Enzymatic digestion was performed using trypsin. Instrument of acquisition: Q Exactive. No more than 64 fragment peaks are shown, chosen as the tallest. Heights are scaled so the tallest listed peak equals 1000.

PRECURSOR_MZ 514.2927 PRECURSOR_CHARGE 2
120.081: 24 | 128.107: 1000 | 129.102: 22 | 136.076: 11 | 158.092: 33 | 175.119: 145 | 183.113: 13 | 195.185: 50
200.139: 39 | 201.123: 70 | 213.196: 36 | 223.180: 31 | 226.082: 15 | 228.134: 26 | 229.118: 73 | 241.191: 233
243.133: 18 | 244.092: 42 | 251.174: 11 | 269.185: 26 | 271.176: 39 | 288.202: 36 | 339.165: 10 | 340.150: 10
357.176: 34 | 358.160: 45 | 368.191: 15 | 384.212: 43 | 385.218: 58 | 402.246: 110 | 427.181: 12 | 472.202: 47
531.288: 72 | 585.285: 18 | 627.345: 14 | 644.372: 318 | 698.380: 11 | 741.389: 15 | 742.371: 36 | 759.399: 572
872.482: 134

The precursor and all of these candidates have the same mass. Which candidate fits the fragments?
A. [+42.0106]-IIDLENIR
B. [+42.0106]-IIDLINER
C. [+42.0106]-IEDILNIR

A, which is [+42.0106]-IIDLENIR. Matched b and y ions stand at 9 for A, 7 for B and 4 for C.

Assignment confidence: 85%
Annotation:
  128.107 a1
  158.092 y1-NH3
  175.119 y1
  200.139 int. NI-CO
  201.123 int. ID-CO
  226.082 int. EN-H2O
  228.134 int. NI
  229.118 int. ID
  241.191 a2
  243.133 int. LE
  244.092 int. EN
  251.174 b2-H2O
  269.185 b2
  271.176 y2-NH3
  288.202 y2
  339.165 int. LEN-H2O
  340.150 int. DLE-H2O
  357.176 int. LEN
  358.160 int. DLE
  384.212 b3
  385.218 y3-NH3
  402.246 y3
  472.202 int. DLEN
  531.288 y4
  627.345 y5-NH3
  644.372 y5
  741.389 y6-H2O
  742.371 y6-NH3
  759.399 y6
  872.482 y7